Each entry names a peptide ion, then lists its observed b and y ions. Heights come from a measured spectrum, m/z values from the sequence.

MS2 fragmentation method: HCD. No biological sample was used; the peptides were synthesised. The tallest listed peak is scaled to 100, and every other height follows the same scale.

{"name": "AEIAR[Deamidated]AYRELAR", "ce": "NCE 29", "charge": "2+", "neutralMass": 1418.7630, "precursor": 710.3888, "peakList": [[175.119, 100, "y1"], [201.087, 49, "b2"], [314.171, 47, "b3"], [359.240, 42, "y3"], [385.208, 23, "b4"], [439.746, 8, "y7++"], [488.283, 21, "y4"], [610.349, 100, "y10++"], [674.870, 7, "y11++"], [878.484, 8, "y7"], [932.495, 8, "b8"], [1061.537, 20, "b9"], [1174.621, 20, "b10"], [1245.659, 30, "b11"]]}

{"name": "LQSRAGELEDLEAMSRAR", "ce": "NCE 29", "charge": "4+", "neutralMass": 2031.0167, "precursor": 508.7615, "peakList": [[175.119, 1, "y1"], [242.150, 6, "b2"], [346.187, 6, "y6++"], [371.696, 2, "b7++"], [410.708, 5, "y7++"], [430.887, 2, "y11+++"], [467.250, 15, "y8++"], [524.764, 22, "y9++"], [550.273, 1, "b10++"], [568.621, 2, "y15+++"], [589.285, 25, "y10++"], [597.632, 100, "y16+++"], [640.318, 71, "y17+++"], [645.827, 8, "y11++"], [710.348, 1, "y12++"], [738.859, 1, "y13++"], [742.384, 10, "b7"], [774.378, 1, "y14++"], [855.468, 3, "b8"]]}

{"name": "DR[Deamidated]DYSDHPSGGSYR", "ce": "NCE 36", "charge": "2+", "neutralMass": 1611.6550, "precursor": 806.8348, "peakList": [[175.119, 7, "y1"], [273.119, 2, "b2"], [338.182, 1, "y2"], [362.175, 2, "y7++"], [388.146, 4, "b3"], [425.214, 1, "y3"], [430.704, 7, "y8++"], [482.236, 3, "y4"], [488.218, 1, "y9++"], [531.734, 4, "y10++"], [539.257, 6, "y5"], [613.265, 9, "y11++"], [626.289, 9, "y6"], [670.779, 13, "y12++"], [723.342, 100, "y7"], [860.401, 33, "y8"], [975.428, 8, "y9"], [1062.460, 12, "y10"], [1225.523, 7, "y11"], [1340.550, 7, "y12"]]}

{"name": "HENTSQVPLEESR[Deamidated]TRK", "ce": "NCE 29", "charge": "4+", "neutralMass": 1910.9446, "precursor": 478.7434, "peakList": [[147.113, 11, "y1"], [267.109, 20, "b2"], [285.119, 3, "b5++"], [372.872, 26, "y9+++"], [381.152, 2, "b3"], [482.199, 13, "b4"], [510.278, 8, "y8++"], [558.804, 100, "y9++"], [569.231, 7, "b5"], [608.338, 10, "y10++"], [672.367, 3, "y11++"], [697.290, 40, "b6"], [777.421, 3, "y6"], [796.358, 6, "b7"], [906.464, 9, "y7"], [1019.548, 3, "y8"], [1116.601, 6, "y9"]]}

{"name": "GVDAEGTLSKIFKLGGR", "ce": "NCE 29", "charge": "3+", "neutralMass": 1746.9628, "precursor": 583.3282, "peakList": [[157.097, 22, "b2"], [272.124, 24, "b3"], [289.162, 8, "y3"], [343.161, 3, "b4"], [402.246, 10, "y4"], [503.314, 4, "y9++"], [530.341, 8, "y5"], [559.856, 9, "y10++"], [610.380, 8, "y11++"], [638.890, 59, "y12++"], [677.409, 8, "y6"], [703.412, 43, "y13++"], [738.930, 28, "y14++"], [787.433, 10, "b16++"], [790.493, 8, "y7"], [796.444, 100, "y15++"], [1005.620, 3, "y9"]]}